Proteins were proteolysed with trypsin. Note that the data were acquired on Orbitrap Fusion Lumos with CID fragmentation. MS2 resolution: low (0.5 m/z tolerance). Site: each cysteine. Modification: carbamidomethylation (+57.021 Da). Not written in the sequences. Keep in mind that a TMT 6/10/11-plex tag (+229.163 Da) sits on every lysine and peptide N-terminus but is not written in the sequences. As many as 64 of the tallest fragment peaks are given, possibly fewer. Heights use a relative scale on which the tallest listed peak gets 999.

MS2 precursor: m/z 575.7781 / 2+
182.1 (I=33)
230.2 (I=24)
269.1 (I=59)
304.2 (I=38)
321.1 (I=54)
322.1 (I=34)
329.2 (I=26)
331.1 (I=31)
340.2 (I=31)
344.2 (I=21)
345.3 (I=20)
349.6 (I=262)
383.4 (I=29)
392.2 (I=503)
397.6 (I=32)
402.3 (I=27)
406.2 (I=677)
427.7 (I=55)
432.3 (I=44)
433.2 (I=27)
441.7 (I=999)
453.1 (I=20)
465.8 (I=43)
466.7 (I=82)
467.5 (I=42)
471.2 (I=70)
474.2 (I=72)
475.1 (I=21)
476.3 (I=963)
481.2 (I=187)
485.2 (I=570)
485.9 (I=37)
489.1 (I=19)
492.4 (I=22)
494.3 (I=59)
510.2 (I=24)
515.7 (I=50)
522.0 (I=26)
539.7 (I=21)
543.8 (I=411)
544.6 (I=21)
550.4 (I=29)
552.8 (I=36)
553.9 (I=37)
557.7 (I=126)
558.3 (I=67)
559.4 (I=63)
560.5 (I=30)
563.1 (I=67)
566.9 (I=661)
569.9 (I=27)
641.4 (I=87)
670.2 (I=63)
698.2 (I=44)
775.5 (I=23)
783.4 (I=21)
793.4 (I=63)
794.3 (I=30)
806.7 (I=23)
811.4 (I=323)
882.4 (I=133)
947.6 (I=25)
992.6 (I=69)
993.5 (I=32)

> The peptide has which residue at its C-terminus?
Y, tyrosine.

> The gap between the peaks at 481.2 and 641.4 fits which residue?
Observed 160.2, residue mass 160.0, matched to cysteine (C) with carbamidomethylation.

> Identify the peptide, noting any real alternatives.
NHCGIASY, probability 99%

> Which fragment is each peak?
182.1 y1; 269.1 y2; 340.2 y3; 510.2 y5; 670.2 y6; 344.2 b1; 481.2 b2; 641.4 b3; 698.2 b4; 349.6 b4^2; 811.4 b5; 406.2 b5^2; 882.4 b6; 441.7 b6^2; 485.2 b7^2; 793.4 b5-18; 566.9 p-18^2

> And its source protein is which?
Cathepsin S (Ctss, Q02765), residues 317 to 324.

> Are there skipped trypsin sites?
No missed cleavages.